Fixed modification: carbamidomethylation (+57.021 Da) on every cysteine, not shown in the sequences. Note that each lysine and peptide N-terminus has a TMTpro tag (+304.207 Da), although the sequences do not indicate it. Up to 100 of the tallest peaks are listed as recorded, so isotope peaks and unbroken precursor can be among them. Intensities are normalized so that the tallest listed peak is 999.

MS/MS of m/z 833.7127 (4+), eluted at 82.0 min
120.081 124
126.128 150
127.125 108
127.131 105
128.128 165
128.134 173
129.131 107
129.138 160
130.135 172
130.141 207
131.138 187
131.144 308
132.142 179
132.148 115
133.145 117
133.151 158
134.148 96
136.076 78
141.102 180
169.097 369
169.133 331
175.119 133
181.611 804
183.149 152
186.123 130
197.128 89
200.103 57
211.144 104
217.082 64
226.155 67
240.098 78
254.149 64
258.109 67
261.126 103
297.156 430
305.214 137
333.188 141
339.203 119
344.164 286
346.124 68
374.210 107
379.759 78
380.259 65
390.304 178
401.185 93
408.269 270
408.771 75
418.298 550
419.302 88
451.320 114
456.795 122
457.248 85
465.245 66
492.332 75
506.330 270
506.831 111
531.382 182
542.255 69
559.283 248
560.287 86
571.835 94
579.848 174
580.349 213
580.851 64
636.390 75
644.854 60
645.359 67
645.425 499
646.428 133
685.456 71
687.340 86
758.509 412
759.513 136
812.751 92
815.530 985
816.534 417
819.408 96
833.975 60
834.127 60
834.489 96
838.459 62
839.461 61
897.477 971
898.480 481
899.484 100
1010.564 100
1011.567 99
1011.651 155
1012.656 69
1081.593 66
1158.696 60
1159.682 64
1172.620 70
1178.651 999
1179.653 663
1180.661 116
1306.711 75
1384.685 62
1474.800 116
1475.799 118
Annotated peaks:
y_1 175.119
y_3 333.188
y_5 559.283
y_6 687.340
y_8 897.477
y_9 1010.564
y_10 1081.593
y_11 1178.651
y_12 1306.711
y_14 1474.800
b_1 418.298
b_2 531.382
b_3 645.425
b_4 758.509
b_5 815.530
b_7 1011.651
b_8 1158.696
y_5-NH3 542.255
y_12-H2O 2+ 644.854
a_1 390.304
int(PA-CO) 141.102
int(PA) 169.097
int(PV-CO) 169.133
int(LP-CO) 183.149
int(PV) 197.128
int(AQ) 200.103
int(LP) 211.144
int(SE) 217.082
int(EQ-H2O) 240.098
int(GPV) 254.149
int(EQ) 258.109
int(M(ox)L) 261.126
int(QPA) 297.156
int(PIQ) 339.203
int(PVM(ox)) 344.164
int(SEE) 346.124
int(M(ox)LI) 374.210
int(GPVM(ox)) 401.185
int(PVM(ox)L) 457.248
int(PAQPA) 465.245
whole tag 305.214
reporter 126.128
reporter 127.125
reporter 127.131
reporter 128.128
reporter 128.134
reporter 129.131
reporter 129.138
reporter 130.135
reporter 130.141
reporter 131.138
reporter 131.144
reporter 132.142
reporter 132.148
reporter 133.145
reporter 133.151
reporter 134.148
b_1 isotope 419.302
y_5 isotope 560.287
y_12-H2O 2+ isotope 645.359
b_3 isotope 646.428
b_4 isotope 759.513
b_5 isotope 816.534
y_8 isotope 898.480
y_8 2nd isotope 899.484
y_9 isotope 1011.567
b_7 isotope 1012.656
y_11 isotope 1179.653
y_11 2nd isotope 1180.661
y_14 isotope 1475.799
Leading candidate: IINLGPVM(ox)LISEEQPAQPALPIQPEGTR [0.99]
Formula: C142[13C]7H248N36[15N]2O45S | Theoretical neutral mass: 3330.8182 Da | Intensity explained: 79% | Backbone bonds with an ion: 17 of 27 | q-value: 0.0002 | From protein: Type 2 phosphatidylinositol 4,5-bisphosphate 4-phosphatase (PIP4P2, Q8N4L2) | Position in protein: 124-151 | Species: Homo sapiens

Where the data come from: Biological source: Homo sapiens. The protease here was trypsin. The measurements used Orbitrap Eclipse as the mass spectrometer and HCD for fragmentation.